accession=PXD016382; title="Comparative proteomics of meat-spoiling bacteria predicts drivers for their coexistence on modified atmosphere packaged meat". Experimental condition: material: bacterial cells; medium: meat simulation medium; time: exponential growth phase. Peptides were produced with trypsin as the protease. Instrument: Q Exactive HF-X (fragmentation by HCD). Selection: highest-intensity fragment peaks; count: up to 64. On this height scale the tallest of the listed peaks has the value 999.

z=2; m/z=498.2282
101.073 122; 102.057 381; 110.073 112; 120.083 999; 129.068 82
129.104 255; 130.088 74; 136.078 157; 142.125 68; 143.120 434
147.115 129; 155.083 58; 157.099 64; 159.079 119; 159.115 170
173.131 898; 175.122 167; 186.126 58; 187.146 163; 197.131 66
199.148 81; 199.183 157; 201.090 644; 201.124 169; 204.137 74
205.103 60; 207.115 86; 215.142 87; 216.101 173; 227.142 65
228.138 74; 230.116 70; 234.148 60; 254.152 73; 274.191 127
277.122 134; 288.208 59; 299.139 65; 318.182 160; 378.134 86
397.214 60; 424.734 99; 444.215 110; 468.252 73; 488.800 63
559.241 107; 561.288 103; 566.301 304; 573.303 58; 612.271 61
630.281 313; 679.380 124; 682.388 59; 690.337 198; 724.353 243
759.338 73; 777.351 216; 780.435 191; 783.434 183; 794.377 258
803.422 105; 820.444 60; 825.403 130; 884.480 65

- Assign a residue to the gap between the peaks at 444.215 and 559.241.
  gap=115.026; residue=aspartate (D); residue mass=115.027

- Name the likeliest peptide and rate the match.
  - DKAEDAFEA | high, 95%

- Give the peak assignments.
  120.08	immonium F
201.09	y2-H2O
630.28	b6
777.35	b7
444.22	b4
559.24	b5
759.34	b7-H2O
612.27	b6-H2O

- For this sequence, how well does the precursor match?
  +17.6 ppm, based on a calculated m/z of 498.2195.

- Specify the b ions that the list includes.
  b4, b5, b6 and b7.

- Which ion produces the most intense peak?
  That peak, m/z 120.083, is immonium F: the immonium ion of phenylalanine.

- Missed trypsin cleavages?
  Count: 1. Location: after K2.